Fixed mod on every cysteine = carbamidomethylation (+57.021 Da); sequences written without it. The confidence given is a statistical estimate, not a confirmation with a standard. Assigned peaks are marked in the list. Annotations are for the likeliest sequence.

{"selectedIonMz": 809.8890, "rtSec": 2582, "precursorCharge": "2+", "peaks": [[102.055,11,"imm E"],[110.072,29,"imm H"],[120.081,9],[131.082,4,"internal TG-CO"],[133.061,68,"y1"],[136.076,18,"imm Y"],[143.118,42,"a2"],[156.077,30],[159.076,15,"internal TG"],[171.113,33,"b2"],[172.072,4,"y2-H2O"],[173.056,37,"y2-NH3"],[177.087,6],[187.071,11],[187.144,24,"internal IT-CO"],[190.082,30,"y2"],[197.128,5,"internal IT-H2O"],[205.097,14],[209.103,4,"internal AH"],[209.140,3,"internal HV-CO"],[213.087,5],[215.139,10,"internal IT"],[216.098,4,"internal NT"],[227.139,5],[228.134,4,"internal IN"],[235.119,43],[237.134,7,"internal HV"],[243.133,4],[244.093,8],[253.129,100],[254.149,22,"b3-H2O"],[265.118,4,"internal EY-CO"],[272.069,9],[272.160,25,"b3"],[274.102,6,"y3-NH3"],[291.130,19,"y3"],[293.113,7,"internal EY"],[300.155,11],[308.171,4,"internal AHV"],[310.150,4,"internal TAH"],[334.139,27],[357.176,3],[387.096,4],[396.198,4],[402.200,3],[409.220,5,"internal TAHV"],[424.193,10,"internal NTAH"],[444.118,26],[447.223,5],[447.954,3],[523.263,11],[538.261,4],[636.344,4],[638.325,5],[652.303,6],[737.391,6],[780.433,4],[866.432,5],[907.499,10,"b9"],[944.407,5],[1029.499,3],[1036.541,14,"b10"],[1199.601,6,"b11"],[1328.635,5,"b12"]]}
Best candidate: GITINTAHVEYETGN
Reliability: near certain
Also possible: none
Mods: none
Monoisotopic mass: 1617.7635 Da
Mass error: -0.0 ppm
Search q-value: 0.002
Protein: Elongation factor Tu (tuf, P33171)
Taxon: Synechococcus elongatus
Observed mass: 1617.763 Da
Specificity: one end was not made by the enzyme

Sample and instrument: The sample was taken from Synechococcus elongatus PCC 7942 = FACHB-805. Conditions of this sample: strain: PCC 7942; material: isolated thylakoid membranes; genotype: wild type; medium: BG11; treatment: growth light (40 µmol photons m-2 s-1); time: 14 days. Proteolysis was carried out with trypsin. MS/MS acquired on Q Exactive.